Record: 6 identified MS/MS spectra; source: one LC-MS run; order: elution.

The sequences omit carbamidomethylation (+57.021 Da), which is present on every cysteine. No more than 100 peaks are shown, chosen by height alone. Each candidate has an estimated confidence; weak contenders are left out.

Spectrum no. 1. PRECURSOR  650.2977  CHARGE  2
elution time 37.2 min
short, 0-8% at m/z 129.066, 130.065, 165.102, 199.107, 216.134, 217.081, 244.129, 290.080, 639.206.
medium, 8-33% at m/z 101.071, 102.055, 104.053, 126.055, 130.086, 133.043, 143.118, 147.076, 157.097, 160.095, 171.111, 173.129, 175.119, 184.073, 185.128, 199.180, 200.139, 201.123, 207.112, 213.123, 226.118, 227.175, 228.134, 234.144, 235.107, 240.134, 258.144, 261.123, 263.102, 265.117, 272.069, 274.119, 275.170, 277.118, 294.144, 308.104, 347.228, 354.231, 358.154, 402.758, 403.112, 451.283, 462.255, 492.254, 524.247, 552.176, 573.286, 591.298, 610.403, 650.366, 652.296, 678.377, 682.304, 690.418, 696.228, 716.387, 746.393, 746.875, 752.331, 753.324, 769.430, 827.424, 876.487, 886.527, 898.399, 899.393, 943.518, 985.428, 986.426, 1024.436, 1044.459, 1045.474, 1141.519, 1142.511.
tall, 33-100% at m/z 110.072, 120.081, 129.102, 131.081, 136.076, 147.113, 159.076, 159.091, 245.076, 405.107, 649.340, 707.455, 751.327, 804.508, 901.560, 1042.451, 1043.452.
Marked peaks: 147.113 y1, 234.144 y2, 347.228 y3, 462.255 y4, 591.298 y5, 751.327 y6, 898.399 y7, 985.428 y8, 1042.451 y9, 1141.519 y10, 159.076 b2, 258.144 b3, 129.102 y1-18, 130.086 y1-17, 216.134 y2-18, 573.286 y5-18, 1024.436 y9-18, 240.134 b3-18, 131.081 a2, 226.118 internal VGS-18, 228.134 internal AVG, 244.129 internal VGS, 405.107 internal CED, 552.176 internal FCED, 102.055 E immonium, 120.081 F immonium, 133.043 C(cam) immonium, 752.331 y6 M+1, 986.426 y8 M+1, 1043.452 y9 M+1, 1044.459 y9 M+2
Best hit: SAVGSFCEDLSK
How sure: very strong
PTMs: only the fixed ones
Formula: C54H86N14O21S
Precursor mass error: -0.3 ppm
Species: Ovis aries

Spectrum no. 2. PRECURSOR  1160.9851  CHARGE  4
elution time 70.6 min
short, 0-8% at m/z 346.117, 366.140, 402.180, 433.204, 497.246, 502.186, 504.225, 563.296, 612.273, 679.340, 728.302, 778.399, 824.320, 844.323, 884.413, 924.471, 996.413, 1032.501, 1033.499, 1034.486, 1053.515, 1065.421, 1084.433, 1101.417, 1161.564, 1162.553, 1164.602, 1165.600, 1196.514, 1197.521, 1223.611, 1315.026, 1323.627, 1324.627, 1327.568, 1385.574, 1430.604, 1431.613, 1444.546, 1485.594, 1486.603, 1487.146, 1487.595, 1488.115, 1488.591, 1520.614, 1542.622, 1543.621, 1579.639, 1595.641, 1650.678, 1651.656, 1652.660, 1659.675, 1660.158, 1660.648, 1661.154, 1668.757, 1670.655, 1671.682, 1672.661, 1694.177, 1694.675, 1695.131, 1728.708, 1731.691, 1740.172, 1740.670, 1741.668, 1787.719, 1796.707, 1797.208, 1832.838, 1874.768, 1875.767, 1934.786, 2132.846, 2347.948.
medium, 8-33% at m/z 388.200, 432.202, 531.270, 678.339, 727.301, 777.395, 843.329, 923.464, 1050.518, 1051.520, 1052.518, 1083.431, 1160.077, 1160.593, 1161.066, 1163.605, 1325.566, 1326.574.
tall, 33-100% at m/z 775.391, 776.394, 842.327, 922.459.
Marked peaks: 432.202 y3, 531.270 y4, 678.339 y5, 775.391 y6, 388.200 y6^2, 922.459 y7, 1050.518 y8, 1163.605 y9, 1323.627 y10, 502.186 b4, 727.301 b6, 842.327 b7, 996.413 b9, 1083.431 b10, 1196.514 b11, 1325.566 b12, 1485.594 b13, 1542.622 b14, 1670.655 b15, 1874.768 b17, 1487.595 b27^2, 1659.675 b30^2, 1033.499 y8-17, 824.320 b7-18, 1065.421 b10-18, 1787.719 b32-17^2, 346.117 internal CGQ, 402.180 internal CIQ, 497.246 internal DRPQ, 504.225 internal PFVC, 433.204 y3 M+1, 679.340 y5 M+1, 728.302 b6 M+1, 776.394 y6 M+1, 777.395 y6 M+2, 778.399 y6 M+3, 843.329 b7 M+1, 923.464 y7 M+1, 924.471 y7 M+2, 1051.520 y8 M+1, 1052.518 y8 M+2, 1053.515 y8 M+3, 1084.433 b10 M+1, 1164.602 y9 M+1, 1165.600 y9 M+2, 1197.521 b11 M+1, 1324.627 y10 M+1, 1326.574 b12 M+1, 1327.568 b12 M+2, 1486.603 b13 M+1, 1543.621 b14 M+1, 1875.767 b17 M+1
Best hit: DDDRPQDPGSLECGQGFSQQESGHCADTNECIQFPFVCPR
How sure: very strong
PTMs: only the fixed ones
Formula: C190H282N58O71S4
Precursor mass error: -0.2 ppm

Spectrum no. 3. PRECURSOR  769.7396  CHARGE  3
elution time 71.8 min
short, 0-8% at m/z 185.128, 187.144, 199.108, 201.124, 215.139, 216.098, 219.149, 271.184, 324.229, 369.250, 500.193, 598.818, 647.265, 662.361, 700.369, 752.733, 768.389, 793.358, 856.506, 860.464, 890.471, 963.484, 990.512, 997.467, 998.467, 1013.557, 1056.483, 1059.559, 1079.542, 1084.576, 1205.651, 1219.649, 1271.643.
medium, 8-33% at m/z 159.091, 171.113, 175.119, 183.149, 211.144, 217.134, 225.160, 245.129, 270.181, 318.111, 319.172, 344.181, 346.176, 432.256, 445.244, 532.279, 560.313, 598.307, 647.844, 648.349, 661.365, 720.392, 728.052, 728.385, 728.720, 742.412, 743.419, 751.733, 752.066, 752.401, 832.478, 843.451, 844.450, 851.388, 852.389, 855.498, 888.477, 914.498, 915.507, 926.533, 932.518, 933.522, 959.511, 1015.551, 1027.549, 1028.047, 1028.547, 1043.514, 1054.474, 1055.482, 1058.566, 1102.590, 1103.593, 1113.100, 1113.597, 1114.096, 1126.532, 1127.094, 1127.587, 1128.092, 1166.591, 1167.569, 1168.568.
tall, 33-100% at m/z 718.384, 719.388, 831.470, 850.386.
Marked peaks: 175.119 y1, 319.172 y3, 432.256 y4, 560.313 y5, 661.365 y6, 718.384 y7, 831.470 y8, 932.518 y9, 1079.542 y10, 1166.591 y11, 888.477 y17^2, 199.108 b2, 346.176 b3, 445.244 b4, 532.279 b5, 742.412 b7, 855.498 b8, 926.533 b9, 1013.557 b10, 245.129 y2-17, 700.369 y7-18, 914.498 y9-18, 1015.551 y10-64, 1102.590 y11-64, 171.113 a2, 324.229 internal PLL, 719.388 y7 M+1, 720.392 y7 M+2, 743.419 b7 M+1, 832.478 y8 M+1, 856.506 b8 M+1, 915.507 y9-18 M+1, 933.522 y9 M+1, 1103.593 y11-64 M+1
Best hit: TPFVSPLLASQSM[Oxidation]TIGTQIGSR
How sure: very strong
PTMs: oxidation on M13
Formula: C100H167N27O33S
Precursor mass error: +1.3 ppm

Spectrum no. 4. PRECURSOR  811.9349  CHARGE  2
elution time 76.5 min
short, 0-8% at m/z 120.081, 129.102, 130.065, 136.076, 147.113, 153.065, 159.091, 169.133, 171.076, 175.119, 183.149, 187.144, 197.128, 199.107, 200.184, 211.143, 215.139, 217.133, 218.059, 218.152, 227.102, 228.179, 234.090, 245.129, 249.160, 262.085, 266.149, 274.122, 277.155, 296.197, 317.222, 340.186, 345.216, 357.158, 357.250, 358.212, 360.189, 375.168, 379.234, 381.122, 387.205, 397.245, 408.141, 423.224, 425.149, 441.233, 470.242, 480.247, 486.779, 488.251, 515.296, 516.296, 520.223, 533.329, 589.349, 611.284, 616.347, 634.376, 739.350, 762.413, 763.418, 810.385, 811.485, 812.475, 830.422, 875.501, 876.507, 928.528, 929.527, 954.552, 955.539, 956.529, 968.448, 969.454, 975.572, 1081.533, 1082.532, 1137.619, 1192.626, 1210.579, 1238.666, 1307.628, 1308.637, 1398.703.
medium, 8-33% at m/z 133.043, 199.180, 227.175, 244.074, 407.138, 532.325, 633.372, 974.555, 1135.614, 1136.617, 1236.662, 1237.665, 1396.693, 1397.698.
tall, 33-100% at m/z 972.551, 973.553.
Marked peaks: 175.119 y1, 532.325 y4, 633.372 y5, 762.413 y6, 875.501 y7, 972.551 y8, 486.779 y8^2, 1135.614 y9, 1236.662 y10, 1396.693 y11, 227.175 b2, 387.205 b3, 488.251 b4, 515.296 y4-17, 616.347 y5-17, 470.242 b4-18, 199.180 a2, 183.149 internal PL-28, 199.107 internal TP, 211.143 internal PL, 217.133 internal PF-28, 234.090 internal CT-28, 244.074 internal CT-18, 245.129 internal PF, 262.085 internal CT, 274.122 internal IC, 340.186 internal PLE, 357.158 internal ICT-18, 358.212 internal PFL, 375.168 internal ICT, 407.138 internal CTY-18, 425.149 internal CTY, 441.233 internal PLET, 120.081 F immonium, 133.043 C(cam) immonium, 136.076 Y immonium, 200.184 a2 M+1, 228.179 b2 M+1, 408.141 internal CTY-18 M+1, 516.296 y4-17 M+1, 533.329 y4 M+1, 634.376 y5 M+1, 763.418 y6 M+1, 876.507 y7 M+1, 973.553 y8 M+1, 974.555 y8 M+2, 1136.617 y9 M+1, 1137.619 y9 M+2, 1237.665 y10 M+1, 1238.666 y10 M+2, 1397.698 y11 M+1, 1398.703 y11 M+2
Best hit: LICTYPLETPFLR
How sure: very strong
PTMs: only the fixed ones
Formula: C76H119N17O20S
Precursor mass error: +0.9 ppm

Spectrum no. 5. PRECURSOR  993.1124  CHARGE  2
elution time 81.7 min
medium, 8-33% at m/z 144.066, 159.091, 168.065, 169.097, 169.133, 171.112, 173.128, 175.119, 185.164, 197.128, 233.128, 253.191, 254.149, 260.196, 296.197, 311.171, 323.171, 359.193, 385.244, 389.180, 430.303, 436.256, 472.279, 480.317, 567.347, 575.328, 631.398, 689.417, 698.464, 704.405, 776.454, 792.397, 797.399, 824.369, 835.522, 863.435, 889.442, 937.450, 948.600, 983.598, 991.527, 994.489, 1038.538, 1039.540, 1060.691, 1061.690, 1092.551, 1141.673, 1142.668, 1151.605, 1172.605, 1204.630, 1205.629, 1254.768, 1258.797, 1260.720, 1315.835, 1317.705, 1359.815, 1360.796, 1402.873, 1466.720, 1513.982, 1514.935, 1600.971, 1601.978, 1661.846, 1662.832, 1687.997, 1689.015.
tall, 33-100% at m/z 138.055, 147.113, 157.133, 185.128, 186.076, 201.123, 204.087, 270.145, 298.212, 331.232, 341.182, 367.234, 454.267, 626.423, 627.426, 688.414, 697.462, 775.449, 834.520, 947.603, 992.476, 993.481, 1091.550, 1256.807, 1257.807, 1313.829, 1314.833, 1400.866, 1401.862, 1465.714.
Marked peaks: 147.113 y1, 260.196 y2, 331.232 y3, 430.303 y4, 626.423 y6, 697.462 y7, 834.520 y8, 947.603 y9, 1060.691 y10, 1256.807 y12, 1313.829 y13, 1400.866 y14, 1600.971 y16, 1687.997 y17, 185.128 b2, 298.212 b3, 385.244 b4, 472.279 b5, 1359.815 b14, 367.234 b4-18, 454.267 b5-18, 567.347 b6-18, 157.133 a2, 254.149 internal GPV, 296.197 internal PVV, 341.182 internal SGPV, 480.317 internal PVVAI, 627.426 y6 M+1, 698.464 y7 M+1, 835.522 y8 M+1, 948.600 y9 M+1, 1061.690 y10 M+1, 1257.807 y12 M+1, 1314.833 y13 M+1, 1315.835 y13 M+2, 1401.862 y14 M+1, 1402.873 y14 M+2, 1601.978 y16 M+1, 1689.015 y17 M+1
Best hit: ALLSSLSGPVLLHAPVVAIK
How sure: very strong
PTMs: none
Formula: C93H161N23O24
Precursor mass error: +0.9 ppm

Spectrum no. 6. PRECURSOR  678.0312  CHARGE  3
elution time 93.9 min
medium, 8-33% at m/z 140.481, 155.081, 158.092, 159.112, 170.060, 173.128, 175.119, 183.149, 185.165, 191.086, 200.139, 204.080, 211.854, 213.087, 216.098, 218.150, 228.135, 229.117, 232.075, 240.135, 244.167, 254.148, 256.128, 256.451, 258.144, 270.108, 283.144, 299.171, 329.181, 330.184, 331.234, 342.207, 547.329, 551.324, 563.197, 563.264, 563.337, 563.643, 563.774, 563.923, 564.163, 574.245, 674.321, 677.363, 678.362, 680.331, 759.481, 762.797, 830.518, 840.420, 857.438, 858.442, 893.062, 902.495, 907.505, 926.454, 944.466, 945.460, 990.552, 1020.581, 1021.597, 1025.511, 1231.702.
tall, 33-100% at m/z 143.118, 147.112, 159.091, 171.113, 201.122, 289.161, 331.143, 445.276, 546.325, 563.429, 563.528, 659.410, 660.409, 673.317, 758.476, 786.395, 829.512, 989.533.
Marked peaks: 147.112 y1, 218.150 y2, 331.234 y3, 445.276 y4, 546.325 y5, 659.410 y6, 758.476 y7, 829.512 y8, 989.533 y9, 574.245 b5, 673.317 b6, 786.395 b7, 857.438 b8, 944.466 b9, 200.139 y2-18, 201.122 y2-17, 926.454 b9-18, 240.135 internal ASV-18, 258.144 internal ASV, 299.171 internal NIA, 329.181 internal ITN, 331.143 internal VCA, 330.184 internal ITN M+1, 547.329 y5 M+1, 660.409 y6 M+1, 674.321 b6 M+1, 759.481 y7 M+1, 830.518 y8 M+1, 858.442 b8 M+1
Best hit: SDNKEVLASVCAVITNIAK
How sure: very strong
PTMs: only the fixed ones
Formula: C86H150N24O30S
Precursor mass error: +2.3 ppm

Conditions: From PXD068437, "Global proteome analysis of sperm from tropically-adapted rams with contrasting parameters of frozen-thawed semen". Species: Ovis aries. For digestion, trypsin was used. Recorded on Q Exactive Plus.